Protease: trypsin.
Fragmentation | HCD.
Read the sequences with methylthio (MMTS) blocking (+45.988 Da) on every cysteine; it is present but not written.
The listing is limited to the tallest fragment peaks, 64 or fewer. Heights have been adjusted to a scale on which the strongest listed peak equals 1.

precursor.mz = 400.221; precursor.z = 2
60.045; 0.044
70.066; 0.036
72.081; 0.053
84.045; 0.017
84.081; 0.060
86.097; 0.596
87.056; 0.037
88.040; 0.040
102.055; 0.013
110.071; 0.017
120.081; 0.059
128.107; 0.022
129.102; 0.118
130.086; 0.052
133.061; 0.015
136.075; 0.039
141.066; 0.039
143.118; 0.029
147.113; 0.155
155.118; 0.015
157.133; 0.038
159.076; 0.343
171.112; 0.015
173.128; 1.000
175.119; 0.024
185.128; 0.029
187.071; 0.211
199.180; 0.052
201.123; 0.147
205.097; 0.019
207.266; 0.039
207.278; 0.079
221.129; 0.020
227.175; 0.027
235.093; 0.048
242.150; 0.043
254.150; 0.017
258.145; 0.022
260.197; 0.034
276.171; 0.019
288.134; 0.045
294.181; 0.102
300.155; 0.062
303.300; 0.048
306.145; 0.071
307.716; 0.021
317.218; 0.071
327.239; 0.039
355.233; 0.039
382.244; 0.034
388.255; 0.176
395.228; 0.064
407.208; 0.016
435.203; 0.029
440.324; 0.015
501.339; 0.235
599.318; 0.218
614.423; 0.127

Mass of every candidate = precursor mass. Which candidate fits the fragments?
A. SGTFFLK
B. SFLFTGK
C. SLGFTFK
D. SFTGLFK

C, that is, SLGFTFK.

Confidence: 0.99
Marked peaks: 60.045 a(1); 84.081 K-NH3 immonium; 86.097 L/I immonium; 120.081 F immonium; 129.102 y(1)-H2O; 130.086 y(1)-NH3; 143.118 int(LG-CO); 147.113 y(1); 171.112 int(LG); 173.128 a(2); 201.123 b(2); 205.097 int(GF); 258.145 b(3); 276.171 y(2)-H2O; 288.134 int(GFT-H2O); 294.181 y(2); 306.145 int(GFT); 395.228 y(3); 599.318 y(5)